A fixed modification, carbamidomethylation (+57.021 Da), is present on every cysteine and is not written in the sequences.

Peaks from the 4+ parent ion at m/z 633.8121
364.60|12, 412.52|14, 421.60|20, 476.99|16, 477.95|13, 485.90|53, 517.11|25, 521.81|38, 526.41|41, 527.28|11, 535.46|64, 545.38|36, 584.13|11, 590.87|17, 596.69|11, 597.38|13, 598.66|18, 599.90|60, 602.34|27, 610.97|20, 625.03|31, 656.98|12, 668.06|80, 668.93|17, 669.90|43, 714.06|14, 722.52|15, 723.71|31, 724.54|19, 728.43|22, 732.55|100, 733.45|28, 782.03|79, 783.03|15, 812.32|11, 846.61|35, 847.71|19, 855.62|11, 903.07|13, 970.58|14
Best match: SRNQLELEVENMGAHLNAYTSR
Posterior probability: 99%
Mods: none | Elemental formula: C105H170N34O37S | Monoisotopic mass: 2531.2187 Da | Backbone bonds with an ion: 10 of 21 | Neutral mass: 2531.219 Da
Matched peaks: 526.41 y4 | 597.38 y5 | 517.11 y9++ | 545.38 y10++ | 610.97 y11++ | 668.06 y12++ | 732.55 y13++ | 782.03 y14++ | 521.81 y14+++ | 846.61 y15++ | 728.43 b6 | 421.60 b7++ | 970.58 b8 | 485.90 b8++ | 535.46 b9++ | 599.90 b10++ | 656.98 b11++ | 722.52 b12++ | 669.90 b18+++ | 527.28 y4 M+1

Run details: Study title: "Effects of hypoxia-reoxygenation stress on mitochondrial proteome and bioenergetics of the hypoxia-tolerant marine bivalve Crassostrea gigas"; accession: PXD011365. The sample analysed here came from Magallana gigas. Experimental condition: material: gill mitochondria; extract: phosphoprotein-enriched mitochondrial proteins. Digestion protease: trypsin. Fragment masses are of low resolution, good to about 0.5 m/z.